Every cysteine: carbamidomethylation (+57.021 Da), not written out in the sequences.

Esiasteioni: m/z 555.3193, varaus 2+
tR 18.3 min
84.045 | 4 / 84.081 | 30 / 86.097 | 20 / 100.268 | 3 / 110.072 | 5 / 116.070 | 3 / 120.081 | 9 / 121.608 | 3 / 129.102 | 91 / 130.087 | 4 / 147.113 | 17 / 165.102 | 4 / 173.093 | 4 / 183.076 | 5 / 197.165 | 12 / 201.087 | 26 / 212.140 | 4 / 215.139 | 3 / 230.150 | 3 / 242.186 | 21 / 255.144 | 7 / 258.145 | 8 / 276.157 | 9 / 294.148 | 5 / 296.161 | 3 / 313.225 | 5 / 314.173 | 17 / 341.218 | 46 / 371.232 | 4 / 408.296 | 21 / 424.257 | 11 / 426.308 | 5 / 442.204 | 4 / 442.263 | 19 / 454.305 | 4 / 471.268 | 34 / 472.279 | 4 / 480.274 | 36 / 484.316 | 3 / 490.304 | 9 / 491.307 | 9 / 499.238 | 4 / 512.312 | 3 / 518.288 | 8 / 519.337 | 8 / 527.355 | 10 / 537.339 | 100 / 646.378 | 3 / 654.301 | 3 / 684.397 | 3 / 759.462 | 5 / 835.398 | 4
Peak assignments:
- y1+, 147.113
- y2+, 276.157
- b2+, 258.145
- b3+, 371.232
- b4+, 484.316
- y1-H2O+, 129.102
- y1-NH3+, 130.087
- a2+, 230.150
- imm E-H2O, 84.045
- imm K-NH3, 84.081
- imm L/I, 86.097
- imm H, 110.072
Assignment: KELIVNHEK 55%; else something unlisted 45%
Neutral mass: 1108.624 Da

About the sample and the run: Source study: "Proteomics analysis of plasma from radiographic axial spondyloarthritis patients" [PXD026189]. The sample is from Homo sapiens. For digestion, trypsin was used. The mass spectrometer used for acquisition was Q Exactive HF.